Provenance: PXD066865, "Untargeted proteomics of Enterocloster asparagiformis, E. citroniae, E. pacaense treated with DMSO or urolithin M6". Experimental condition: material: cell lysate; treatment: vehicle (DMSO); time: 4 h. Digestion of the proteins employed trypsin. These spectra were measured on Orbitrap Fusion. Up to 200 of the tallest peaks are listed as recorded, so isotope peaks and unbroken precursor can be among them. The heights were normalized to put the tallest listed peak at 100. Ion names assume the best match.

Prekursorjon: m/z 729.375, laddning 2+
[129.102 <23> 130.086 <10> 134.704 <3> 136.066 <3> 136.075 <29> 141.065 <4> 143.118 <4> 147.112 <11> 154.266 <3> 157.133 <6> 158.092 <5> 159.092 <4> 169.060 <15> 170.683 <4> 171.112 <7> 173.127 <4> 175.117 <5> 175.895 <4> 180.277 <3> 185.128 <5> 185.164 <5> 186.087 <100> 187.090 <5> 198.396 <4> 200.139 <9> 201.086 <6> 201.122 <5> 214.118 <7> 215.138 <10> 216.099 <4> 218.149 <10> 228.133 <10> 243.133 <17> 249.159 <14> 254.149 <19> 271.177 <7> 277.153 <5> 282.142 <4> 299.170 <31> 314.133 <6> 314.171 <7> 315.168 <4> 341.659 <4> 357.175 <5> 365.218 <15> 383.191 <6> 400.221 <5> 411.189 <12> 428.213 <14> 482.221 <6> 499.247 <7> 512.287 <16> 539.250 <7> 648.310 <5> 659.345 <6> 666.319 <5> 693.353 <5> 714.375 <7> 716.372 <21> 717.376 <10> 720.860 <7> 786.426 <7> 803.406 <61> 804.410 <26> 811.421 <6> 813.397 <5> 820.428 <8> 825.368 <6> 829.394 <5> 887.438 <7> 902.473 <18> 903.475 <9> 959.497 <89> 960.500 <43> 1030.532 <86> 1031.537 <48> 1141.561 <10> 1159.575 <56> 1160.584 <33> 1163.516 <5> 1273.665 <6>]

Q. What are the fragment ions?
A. y1 (147.112) | y2 (218.149) | y3 (365.218) | y4 (512.287) | y6 (716.372) | y7 (803.406) | y8 (902.473) | y9 (959.497) | y10 (1030.532) | y11 (1159.575) | b2 (186.087) | b3 (299.170) | b4 (428.213) | b5 (499.247) | y1-18 (129.102) | y1-17 (130.086) | y2-18 (200.139) | y2-17 (201.122) | y11-18 (1141.561) | b2-17 (169.060) | b3-17 (282.142) | b4-17 (411.189) | b5-17 (482.221) | a2 (158.092) | a3 (271.177) | a4 (400.221) | precursor-17^2 (720.860) | EA internal (201.086) | IE-28 internal (215.138) | NI internal (228.133) | IE internal (243.133) | IEA internal (314.171) | AGVS internal (315.168) | NIE internal (357.175) | b2 isotope (187.090) | y6 isotope (717.376) | y7 isotope (804.410) | y8 isotope (903.475) | y9 isotope (960.500) | y10 isotope (1031.537) | y11 isotope (1160.584)

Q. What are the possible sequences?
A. ANIEAGVSGFFFAK [99%]

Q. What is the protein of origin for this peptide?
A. Uroporphyrinogen decarboxylase (GPL26_04520, A0A3E2VSA3, Enterocloster citroniae), residues 173 to 186; it is shared, with other genes numbering 1.

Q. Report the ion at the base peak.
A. m/z 186.087 is identified as b2, representing the first 2 residues (AN), charge 1+.

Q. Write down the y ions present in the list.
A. y1, y2, y3, y4, y6, y7, y8, y9, y10 and y11.

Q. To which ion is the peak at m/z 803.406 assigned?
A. Assignment for m/z 803.406: y7, i.e. the last 7 residues (SGFFFAK), charge 1+.